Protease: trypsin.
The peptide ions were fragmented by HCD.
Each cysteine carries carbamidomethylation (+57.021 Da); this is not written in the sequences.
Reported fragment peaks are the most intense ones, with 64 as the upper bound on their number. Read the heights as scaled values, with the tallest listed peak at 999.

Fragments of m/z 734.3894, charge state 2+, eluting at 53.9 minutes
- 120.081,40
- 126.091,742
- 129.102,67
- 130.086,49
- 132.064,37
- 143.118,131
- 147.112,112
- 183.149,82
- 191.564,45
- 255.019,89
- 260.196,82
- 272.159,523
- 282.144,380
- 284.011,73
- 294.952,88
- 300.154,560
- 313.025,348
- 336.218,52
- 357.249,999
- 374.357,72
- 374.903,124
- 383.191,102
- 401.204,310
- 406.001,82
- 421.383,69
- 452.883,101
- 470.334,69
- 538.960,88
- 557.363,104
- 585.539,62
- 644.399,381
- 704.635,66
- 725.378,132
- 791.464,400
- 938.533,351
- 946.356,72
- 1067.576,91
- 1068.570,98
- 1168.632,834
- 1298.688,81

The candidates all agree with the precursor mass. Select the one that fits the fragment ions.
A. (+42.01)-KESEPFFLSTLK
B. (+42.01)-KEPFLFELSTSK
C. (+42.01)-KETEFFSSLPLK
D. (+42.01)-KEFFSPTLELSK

C. The number of matched b and y ions is 4 for A, 3 for B, 12 for C and 3 for D.

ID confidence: probable
Interpreted peaks:
  357.25 y3+
  1168.63 y10+
  300.15 b2+
  272.16 a2+
  791.46 y7+
  644.40 y6+
  282.14 b2-H2O+
  938.53 y8+
  401.20 b3+
  725.38 p-H2O++
  143.12 a1+
  147.11 y1+
  557.36 y5+
  383.19 b3-H2O+
  1068.57 y9+ isotope
  1067.58 y9+
  260.20 y2+
  470.33 y4+
  129.10 y1-H2O+
  130.09 y1-NH3+
  120.08 imm F